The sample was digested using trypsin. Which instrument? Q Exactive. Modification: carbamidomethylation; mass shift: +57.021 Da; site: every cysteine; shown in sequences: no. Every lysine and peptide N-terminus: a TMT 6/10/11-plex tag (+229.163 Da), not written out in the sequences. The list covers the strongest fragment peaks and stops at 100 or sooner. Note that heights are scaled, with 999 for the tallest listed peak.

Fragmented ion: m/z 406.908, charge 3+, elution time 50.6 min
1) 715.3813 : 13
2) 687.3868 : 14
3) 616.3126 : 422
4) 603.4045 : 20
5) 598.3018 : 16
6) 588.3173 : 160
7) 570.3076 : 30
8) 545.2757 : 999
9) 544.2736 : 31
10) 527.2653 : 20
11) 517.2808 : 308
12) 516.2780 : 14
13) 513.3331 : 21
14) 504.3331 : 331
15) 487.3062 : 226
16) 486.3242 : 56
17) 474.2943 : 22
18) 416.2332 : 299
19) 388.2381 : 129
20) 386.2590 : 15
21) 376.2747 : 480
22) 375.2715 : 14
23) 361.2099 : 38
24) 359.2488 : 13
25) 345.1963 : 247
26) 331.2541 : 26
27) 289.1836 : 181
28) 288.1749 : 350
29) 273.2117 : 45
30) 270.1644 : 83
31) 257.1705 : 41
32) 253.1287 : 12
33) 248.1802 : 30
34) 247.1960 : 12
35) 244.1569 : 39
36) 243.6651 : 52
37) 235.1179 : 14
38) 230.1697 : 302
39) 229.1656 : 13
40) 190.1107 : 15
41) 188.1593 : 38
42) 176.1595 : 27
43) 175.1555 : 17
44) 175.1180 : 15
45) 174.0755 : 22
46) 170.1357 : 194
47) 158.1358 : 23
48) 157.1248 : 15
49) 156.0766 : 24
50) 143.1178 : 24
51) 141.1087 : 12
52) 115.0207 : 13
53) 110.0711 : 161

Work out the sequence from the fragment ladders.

The precursor has m/z 406.908 and charge 3+, which gives a neutral mass of 1217.702 Da.

Start at 19.018 (water plus a proton) and follow the y series from the C-terminus:
y1 376.2747: +357.2569 = K(+229.16)
y2 504.3331: +128.0584 = Q
y3 603.4045: +99.0714 = V
MH+ exceeds the last y ion by 615.30, corresponding to an unresolved gap

From a start of one proton (1.007), the b ions read from the N-terminal end:
b1 345.1963: +344.1890 = D with the terminal +229.16
b2 416.2332: +71.0369 = A
b3 545.2757: +129.0425 = E
b4 616.3126: +71.0369 = A
b5 715.3813: +99.0687 = V
Mass difference, last b ion to MH+ minus H2O: 485.32 = maybe K(+229.16) + Q; order not shown

The matched peptide is DAEAVQK, calculated mass 1217.702 Da.

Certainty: firm, 99%
What each peak is: {"545.2757": "b3+", "376.2747": "y1+", "616.3126": "b4+", "504.3331": "y2+", "517.2808": "a3+", "230.1697": "cleaved tag", "416.2332": "b2+", "345.1963": "b1+", "487.3062": "y2-NH3+", "588.3173": "a4+", "388.2381": "a2+", "486.3242": "y2-H2O+", "244.1569": "y2-NH3++", "603.4045": "y3+", "527.2653": "b3-H2O+", "598.3018": "b4-H2O+", "687.3868": "a5+", "715.3813": "b5+", "359.2488": "y1-NH3+"}